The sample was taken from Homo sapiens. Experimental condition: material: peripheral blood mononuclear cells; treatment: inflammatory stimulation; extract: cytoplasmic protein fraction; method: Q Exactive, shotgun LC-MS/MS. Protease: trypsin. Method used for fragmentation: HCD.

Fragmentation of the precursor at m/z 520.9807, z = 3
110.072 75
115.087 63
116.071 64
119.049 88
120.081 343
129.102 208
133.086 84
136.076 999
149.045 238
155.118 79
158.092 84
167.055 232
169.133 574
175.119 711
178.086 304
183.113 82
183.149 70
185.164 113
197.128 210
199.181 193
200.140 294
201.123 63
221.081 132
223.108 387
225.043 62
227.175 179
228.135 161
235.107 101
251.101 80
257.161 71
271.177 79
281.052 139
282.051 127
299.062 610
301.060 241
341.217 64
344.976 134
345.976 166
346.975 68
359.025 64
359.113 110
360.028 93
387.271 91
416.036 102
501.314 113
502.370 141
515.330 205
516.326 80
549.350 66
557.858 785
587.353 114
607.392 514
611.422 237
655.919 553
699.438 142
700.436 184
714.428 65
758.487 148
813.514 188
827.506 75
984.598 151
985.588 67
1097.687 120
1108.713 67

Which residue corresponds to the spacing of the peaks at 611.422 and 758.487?
Here the gap is 147.065, a match for phenylalanine (F) with its residue mass of 147.068.

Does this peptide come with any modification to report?
No modification to report.

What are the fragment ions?
175.119 = y1 +R | 611.422 = y5 | 758.487 = y6 +F | 501.314 = y8^2 +SR | 557.858 = y9^2 +L | 607.392 = y10^2 +V | 655.919 = y11^2 +P | 699.438 = y12^2 +S | 251.101 = b2 +YS | 158.092 = y1-NH3 | 271.177 = y2-NH3 | 984.598 = y8-NH3 | 1097.687 = y9-NH3 | 549.350 = y9-NH3^2 | 223.108 = a2 | 169.133 = internal-PV-CO | 183.113 = internal-LS-H2O | 197.128 = internal-PV | 199.181 = internal-IL-CO | 201.123 = internal-LS | 227.175 = internal-IL | 120.081 = imm F | 136.076 = imm Y

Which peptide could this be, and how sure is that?
1. YSPVLSRFPILIR: 99%

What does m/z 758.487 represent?
The signal at m/z 758.487 is annotated y6: the last 6 residues (FPILIR), charge 1+.

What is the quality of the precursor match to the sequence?
The calculated m/z is 520.9802, so the error is +1.0 ppm.

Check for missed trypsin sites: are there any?
After R7; 1 in total.

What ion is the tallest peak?
Identity of m/z 136.076: imm Y - the immonium ion of tyrosine.